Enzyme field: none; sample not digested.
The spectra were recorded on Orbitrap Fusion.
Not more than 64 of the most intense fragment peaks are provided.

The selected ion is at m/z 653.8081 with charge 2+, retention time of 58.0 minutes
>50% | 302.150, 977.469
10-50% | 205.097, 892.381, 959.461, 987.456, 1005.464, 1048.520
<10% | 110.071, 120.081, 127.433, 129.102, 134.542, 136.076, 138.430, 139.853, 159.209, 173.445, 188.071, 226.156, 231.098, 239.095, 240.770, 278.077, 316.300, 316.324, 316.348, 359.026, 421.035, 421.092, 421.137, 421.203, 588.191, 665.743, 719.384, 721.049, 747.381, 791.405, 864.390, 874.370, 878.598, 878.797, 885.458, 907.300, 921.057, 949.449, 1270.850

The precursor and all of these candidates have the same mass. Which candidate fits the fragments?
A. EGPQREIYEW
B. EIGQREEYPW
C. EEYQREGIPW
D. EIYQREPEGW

C. Count of matched b and y ions: 1 for A, 3 for B, 6 for C and 1 for D.

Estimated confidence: 99%
Explained peaks: Imm-Y = 136.076, y1 = 205.097, a2 = 231.098, y2 = 302.150, a7 = 864.390, b7-H2O = 874.370, y7 = 885.458, b7 = 892.381, a8 = 977.469, b8-H2O = 987.456, b8 = 1005.464, y8 = 1048.520